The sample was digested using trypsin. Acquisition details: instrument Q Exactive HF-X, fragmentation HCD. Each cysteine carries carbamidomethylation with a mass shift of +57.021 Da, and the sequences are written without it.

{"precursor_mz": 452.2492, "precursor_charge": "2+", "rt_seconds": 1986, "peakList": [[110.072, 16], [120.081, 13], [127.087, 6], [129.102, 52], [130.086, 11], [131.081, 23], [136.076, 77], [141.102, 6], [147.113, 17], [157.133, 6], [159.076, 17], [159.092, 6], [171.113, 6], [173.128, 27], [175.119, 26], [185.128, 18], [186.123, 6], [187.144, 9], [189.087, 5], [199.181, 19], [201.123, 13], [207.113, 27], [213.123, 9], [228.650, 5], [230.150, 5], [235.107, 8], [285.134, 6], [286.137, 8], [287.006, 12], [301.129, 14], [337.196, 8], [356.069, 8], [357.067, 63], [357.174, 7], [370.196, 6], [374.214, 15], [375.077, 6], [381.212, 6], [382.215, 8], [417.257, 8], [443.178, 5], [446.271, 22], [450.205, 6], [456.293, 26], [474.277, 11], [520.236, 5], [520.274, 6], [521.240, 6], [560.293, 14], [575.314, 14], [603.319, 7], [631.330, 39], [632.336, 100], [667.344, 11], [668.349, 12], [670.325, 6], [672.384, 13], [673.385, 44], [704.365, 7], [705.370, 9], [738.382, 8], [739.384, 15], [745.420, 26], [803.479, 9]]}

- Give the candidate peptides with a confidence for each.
  SAIGEGLTR, 99%

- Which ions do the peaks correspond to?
  a_2 at 131.081; b_2 at 159.076; y_1 at 175.119; int. IGEG at 357.174; y_4 at 446.271; y_5 at 575.314; y_6 at 632.336; y_7 at 745.420

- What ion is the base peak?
  The signal at m/z 632.336 is annotated y_6: the last 6 residues (GEGLTR), charge 1+.

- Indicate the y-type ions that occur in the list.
  y1, y4, y5, y6 and y7.

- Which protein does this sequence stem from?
  Vacuolar proton pump subunit B (A0A0F7SE87), residues 391 to 399.

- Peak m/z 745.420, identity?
  m/z 745.420 is labelled y_7, which refers to the last 7 residues (IGEGLTR), charge 1+.